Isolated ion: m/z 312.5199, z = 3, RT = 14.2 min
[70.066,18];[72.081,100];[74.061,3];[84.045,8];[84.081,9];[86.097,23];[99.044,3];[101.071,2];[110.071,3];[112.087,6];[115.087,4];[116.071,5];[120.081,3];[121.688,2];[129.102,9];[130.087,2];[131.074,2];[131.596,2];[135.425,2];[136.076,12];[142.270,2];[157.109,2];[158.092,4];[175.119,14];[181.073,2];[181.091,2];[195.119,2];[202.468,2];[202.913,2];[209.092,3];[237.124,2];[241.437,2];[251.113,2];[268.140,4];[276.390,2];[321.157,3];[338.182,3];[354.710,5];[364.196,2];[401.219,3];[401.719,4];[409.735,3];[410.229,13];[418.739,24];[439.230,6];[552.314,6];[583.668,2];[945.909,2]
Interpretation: VQRLTYR - high
Mods: none | Chemical formula: C41H70N14O11 | Theoretical neutral mass: 934.5348 Da | Backbone bonds with an ion: 6 of 6 | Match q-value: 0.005 | Protein: Large ribosomal subunit protein eL34 (Rpl34, Q9D1R9) | Position in protein: 2-8 | Stretches of unproven order: none
Fragment annotation: [(72.08, "imm V"), (74.06, "imm T"), (84.05, "imm Q-NH3"), (86.10, "imm L/I"), (101.07, "imm Q"), (112.09, "imm R-NH3"), (136.08, "imm Y"), (157.11, "y(1)-H2O"), (158.09, "y(1)-NH3"), (175.12, "y(1)"), (321.16, "y(2)-NH3"), (338.18, "y(2)"), (354.71, "y(5)^2+"), (409.74, "y(6)-H2O^2+"), (410.23, "y(6)-NH3^2+"), (418.74, "y(6)^2+"), (439.23, "y(3)"), (552.31, "y(4)")]

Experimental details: Sample: Mus musculus. For digestion, trypsin was used. For these measurements the instrument was Q Exactive.